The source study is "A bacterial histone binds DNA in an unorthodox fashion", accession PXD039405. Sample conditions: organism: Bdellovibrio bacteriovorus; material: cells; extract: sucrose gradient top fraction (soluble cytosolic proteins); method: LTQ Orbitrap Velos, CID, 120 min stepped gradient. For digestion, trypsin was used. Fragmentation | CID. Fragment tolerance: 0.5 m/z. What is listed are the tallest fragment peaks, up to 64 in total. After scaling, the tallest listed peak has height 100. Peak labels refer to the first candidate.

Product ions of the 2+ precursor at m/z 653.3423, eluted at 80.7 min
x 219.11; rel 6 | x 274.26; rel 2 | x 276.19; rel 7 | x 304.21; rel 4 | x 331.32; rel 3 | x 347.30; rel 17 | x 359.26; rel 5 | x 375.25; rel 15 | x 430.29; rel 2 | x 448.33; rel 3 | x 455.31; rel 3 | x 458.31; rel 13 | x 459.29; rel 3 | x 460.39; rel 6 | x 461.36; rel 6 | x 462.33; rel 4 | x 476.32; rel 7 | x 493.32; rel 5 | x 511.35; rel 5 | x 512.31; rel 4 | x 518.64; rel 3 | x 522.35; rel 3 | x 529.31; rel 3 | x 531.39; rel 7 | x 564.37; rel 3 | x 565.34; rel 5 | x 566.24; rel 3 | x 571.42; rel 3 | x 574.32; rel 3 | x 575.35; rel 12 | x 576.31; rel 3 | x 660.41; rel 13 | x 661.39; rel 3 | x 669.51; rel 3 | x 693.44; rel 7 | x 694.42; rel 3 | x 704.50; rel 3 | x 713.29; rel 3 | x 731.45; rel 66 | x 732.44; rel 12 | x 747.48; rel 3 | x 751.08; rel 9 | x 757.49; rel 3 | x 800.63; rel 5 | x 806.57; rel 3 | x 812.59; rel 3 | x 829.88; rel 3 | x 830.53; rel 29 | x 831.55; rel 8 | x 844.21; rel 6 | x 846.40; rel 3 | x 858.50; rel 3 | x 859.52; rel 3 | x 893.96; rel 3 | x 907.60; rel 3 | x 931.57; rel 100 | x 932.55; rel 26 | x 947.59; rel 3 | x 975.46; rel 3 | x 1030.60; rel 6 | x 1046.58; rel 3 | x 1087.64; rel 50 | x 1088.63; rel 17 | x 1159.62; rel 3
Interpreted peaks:
y3 +ALK: 331.32
y4 +E: 460.39
y5 +A: 531.39
y6 +E: 660.41
y7 +A: 731.45
y8 +V: 830.53
y9 +T: 931.57
y10 +V: 1030.60
y11 +G: 1087.64
b2 +AM[Oxidation]: 219.11
b3 +G: 276.19
b4 +V: 375.25
b5 +T: 476.32
b6 +V: 575.35
b9 +AEA: 846.40
b10 +E: 975.46
b11 +A: 1046.58
b12 +L: 1159.62
y8-H2O: 812.59
b5-H2O: 458.31
b8-H2O: 757.49
a4: 347.30
a5: 448.33
a8: 747.48
b6 isotope: 576.31
y6 isotope: 661.39
y7 isotope: 732.44
y8 isotope: 831.55
y9 isotope: 932.55
y11 isotope: 1088.63
Rank 1: AM[Oxidation]GVTVAEAEALK (prob. 99%)
Modifications: oxidation on M2; Explained intensity: 78%; Backbone bonds with an ion: 11 of 12; Observed mass: 1304.670 Da; Residues the ladder does not order: A1-M2